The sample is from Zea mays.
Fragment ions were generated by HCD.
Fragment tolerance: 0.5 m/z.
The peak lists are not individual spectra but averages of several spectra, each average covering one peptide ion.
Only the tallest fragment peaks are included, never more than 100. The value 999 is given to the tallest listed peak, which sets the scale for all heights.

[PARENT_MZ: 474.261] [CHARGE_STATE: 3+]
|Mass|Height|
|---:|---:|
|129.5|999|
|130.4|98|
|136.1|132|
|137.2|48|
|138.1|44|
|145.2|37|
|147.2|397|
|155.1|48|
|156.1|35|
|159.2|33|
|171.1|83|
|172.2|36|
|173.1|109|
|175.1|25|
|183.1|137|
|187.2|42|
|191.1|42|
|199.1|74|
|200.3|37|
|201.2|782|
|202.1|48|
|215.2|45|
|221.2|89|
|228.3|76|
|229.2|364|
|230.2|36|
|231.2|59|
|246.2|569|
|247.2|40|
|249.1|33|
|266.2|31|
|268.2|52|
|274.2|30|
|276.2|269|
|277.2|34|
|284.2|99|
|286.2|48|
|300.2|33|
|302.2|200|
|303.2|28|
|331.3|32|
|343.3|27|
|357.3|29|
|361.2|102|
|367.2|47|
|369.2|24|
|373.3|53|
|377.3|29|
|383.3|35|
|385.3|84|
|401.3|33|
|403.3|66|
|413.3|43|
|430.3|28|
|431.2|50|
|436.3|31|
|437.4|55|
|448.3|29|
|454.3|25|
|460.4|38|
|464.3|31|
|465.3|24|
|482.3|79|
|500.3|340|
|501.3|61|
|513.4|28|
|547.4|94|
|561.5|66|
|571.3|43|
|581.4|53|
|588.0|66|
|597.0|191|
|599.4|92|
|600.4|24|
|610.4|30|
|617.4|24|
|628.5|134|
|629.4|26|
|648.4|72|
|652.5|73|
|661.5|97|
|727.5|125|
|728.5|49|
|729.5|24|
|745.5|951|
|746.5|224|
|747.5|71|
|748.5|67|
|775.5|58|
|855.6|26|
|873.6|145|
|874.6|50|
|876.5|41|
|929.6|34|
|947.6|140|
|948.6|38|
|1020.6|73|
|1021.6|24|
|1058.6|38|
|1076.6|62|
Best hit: VEATFKPTSVDVK (confidence 0.99)
Mods: none
Molecular formula: C64H105N15O21
Intensity explained: 42%
Bond coverage: 12 of 12
Residues whose order the peaks leave open: none
Annotation: 745.5 is y_7, 201.2 is a_2, 246.2 is y_2, 147.2 is y_1, 229.2 is b_2, 746.5 is y_7 iso1, 597.0 is y_11++, 873.6 is y_8, 361.2 is y_3, 661.5 is y_12++, 547.4 is y_5, 228.3 is y_2-H2O, 1020.6 is y_9, 648.4 is y_6, 460.4 is y_4, 300.2 is b_3, 401.3 is b_4, 343.3 is y_3-H2O, 1021.6 is y_9 iso1